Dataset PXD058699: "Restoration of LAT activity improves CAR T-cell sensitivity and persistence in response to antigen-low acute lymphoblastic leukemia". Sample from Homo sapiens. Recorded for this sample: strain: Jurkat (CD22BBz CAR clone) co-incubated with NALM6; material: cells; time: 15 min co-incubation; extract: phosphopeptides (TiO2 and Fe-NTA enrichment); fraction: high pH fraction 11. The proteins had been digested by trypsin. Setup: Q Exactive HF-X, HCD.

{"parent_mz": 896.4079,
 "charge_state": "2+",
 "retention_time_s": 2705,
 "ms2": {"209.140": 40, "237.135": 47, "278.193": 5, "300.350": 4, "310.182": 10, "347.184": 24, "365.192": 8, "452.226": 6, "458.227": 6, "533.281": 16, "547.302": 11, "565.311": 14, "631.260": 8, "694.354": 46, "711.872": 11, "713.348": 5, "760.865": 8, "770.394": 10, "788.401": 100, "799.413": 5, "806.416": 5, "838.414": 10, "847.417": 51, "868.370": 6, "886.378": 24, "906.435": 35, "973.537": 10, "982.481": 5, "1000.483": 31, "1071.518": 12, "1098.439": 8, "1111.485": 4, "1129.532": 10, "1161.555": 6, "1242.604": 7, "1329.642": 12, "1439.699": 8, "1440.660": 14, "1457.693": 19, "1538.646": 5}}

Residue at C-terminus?
Arginine [R].

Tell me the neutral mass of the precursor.
1790.801 Da, the result of (m/z minus 1.00728) times 2.

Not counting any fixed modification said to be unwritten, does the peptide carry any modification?
Yes. The peptide carries the following: phosphorylation on S14 and a heavy SILAC label on R16.

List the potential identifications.
HVQSLEPDPGTPGS(ph)ER(+6) (0.99)

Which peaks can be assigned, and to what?
788.40: y(8)-H3PO4+, 847.42: p-H3PO4++, 237.14: b(2)+, 694.35: b(6)+, 209.14: a(2)+, 906.44: b(8)+, 1000.48: y(10)-H3PO4+, 886.38: y(8)+, 347.18: b(3)-H2O+, 1457.69: y(14)-H3PO4+, 533.28: y(5)-H3PO4+, 565.31: b(5)+, 1329.64: y(13)-H3PO4+, 547.30: b(5)-H2O+, 310.18: y(2)+, 1129.53: y(11)-H3PO4+, 365.19: b(3)+, 631.26: y(5)+, 1242.60: y(12)-H3PO4+, 868.37: y(8)-H2O+, 452.23: b(4)+, 1161.56: b(11)+, 458.23: internal-QSLE, 1538.65: y(14)-NH3+

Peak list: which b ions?
b2, b3, b4, b5, b6, b8 and b11.